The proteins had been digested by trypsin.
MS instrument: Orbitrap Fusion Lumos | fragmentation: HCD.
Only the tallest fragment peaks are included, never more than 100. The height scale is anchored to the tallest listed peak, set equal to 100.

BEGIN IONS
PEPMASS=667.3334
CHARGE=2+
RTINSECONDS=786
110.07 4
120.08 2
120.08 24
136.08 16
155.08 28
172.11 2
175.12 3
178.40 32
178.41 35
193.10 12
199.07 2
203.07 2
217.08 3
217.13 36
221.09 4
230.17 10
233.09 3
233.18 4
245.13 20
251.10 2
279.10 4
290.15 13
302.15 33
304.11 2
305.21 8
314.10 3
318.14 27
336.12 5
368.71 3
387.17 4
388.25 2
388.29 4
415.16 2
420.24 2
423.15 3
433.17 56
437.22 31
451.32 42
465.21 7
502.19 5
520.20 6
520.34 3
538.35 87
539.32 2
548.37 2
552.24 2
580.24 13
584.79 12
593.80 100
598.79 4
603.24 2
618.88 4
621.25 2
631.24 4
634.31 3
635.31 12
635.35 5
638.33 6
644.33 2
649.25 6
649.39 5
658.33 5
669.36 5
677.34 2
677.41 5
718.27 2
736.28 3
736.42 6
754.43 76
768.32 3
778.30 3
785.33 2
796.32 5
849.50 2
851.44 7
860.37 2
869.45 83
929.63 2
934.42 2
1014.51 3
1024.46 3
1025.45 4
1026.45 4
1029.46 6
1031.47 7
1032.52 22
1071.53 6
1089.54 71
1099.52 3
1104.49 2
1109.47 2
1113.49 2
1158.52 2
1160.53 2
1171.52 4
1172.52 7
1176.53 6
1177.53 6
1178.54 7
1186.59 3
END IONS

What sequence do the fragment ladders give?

Precursor m/z 667.3334, charge 2+, neutral mass 1332.652 Da.

y series, C-terminal residue first, counted from water plus a proton (19.018):
y1 451.32: +432.30 = K(+304.21)
y2 538.35: +87.03 = S
y4 754.43: +216.08 = tentatively D + T, or E + S, order unknown
y5 869.45: +115.02 = D
y6 1032.52: +163.07 = Y
y7 1089.54: +57.02 = G
y8 1186.59: +97.05 = P
Whole peptide (MH+) minus the last y ion: 147.07 = F

From a start of one proton (1.007), the b ions read from the N-terminal end:
b2 245.13: +244.12 = tentatively F + P, or L/I + M, order unknown
b3 302.15: +57.02 = G
b4 465.21: +163.06 = Y
b5 580.24: +115.03 = D
b7 796.32: +216.08 = tentatively D + T, or E + S, order unknown
Taking water and the last b ion from MH+ leaves 519.33 = tentatively K(+304.21) + S, order unknown

Partial sequence: FPGYD<216.08>SK[TMTpro].

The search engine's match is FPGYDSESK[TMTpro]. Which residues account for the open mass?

The gap of 216.08 is SE, calculated 216.075.
Total: 1332.652 Da calculated, 1332.652 Da from the precursor.

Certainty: 99%
Assigned peaks: 593.80 (y_8++) | 538.35 (y_2) | 869.45 (y_5) | 754.43 (y_4) | 1089.54 (y_7) | 433.17 (int PGYD) | 451.32 (y_1) | 217.13 (a_2) | 302.15 (b_3) | 437.22 (a_4) | 155.08 (int PG) | 318.14 (int PGY) | 120.08 (imm F) | 1032.52 (y_6) | 245.13 (b_2) | 136.08 (imm Y) | 580.24 (b_5) | 584.79 (y_8-H2O++) | 193.10 (int GY-CO) | 305.21 (cleaved tag) | 465.21 (b_4) | 851.44 (y_5-H2O) | 736.42 (y_4-H2O) | 520.20 (int PGYDS) | 1071.53 (y_7-H2O) | 649.25 (int PGYDSE) | 649.39 (y_3-H2O) | 336.12 (int GYD) | 658.33 (p-H2O++) | 796.32 (b_7) | 279.10 (int YD) | 221.09 (int GY) | 778.30 (b_7-H2O) | 520.34 (y_2-H2O) | 217.08 (int SE) | 423.15 (int GYDS) | 768.32 (a_7) | 1186.59 (y_8) | 368.71 (y_4-H2O++) | 1014.51 (y_6-H2O) | 552.24 (a_5) | 203.07 (int DS) | 251.10 (int YD-CO) | 304.11 (int SES) | 199.07 (int SE-H2O)